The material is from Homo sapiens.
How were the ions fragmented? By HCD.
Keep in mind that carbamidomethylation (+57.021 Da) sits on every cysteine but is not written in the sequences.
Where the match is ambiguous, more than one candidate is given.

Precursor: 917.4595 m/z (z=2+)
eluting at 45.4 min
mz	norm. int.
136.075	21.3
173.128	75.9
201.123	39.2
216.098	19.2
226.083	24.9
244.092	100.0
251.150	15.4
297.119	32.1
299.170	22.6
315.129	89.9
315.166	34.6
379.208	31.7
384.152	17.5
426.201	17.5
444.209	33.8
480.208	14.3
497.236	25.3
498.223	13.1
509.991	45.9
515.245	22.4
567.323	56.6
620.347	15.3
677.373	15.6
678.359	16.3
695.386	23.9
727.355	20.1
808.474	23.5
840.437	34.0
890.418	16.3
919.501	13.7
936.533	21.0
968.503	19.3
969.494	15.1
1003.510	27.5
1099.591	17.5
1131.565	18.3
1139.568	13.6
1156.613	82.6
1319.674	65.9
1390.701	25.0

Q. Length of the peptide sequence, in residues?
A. The peptide is 16 residues long.

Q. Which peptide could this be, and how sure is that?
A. SINEAYGYQIQHIQGL
ID confidence: confident, 99%

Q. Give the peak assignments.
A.
ion	m/z
imm. Y	136.075
a2	173.128
b2	201.123
int. NE-CO	216.098
int. NE-H2O	226.083
int. NE	244.092
int. HI	251.150
int. NEA-H2O	297.119
y3-H2O	299.170
int. NEA	315.129
b3	315.166
int. IQH	379.208
b4-H2O	426.201
b4	444.209
b5-H2O	497.236
b5-NH3	498.223
b5	515.245
y5	567.323
y6-NH3	678.359
y6	695.386
y7	808.474
y8-NH3	919.501
y8	936.533
y9	1099.591
y10-NH3	1139.568
y10	1156.613
y11	1319.674
y12	1390.701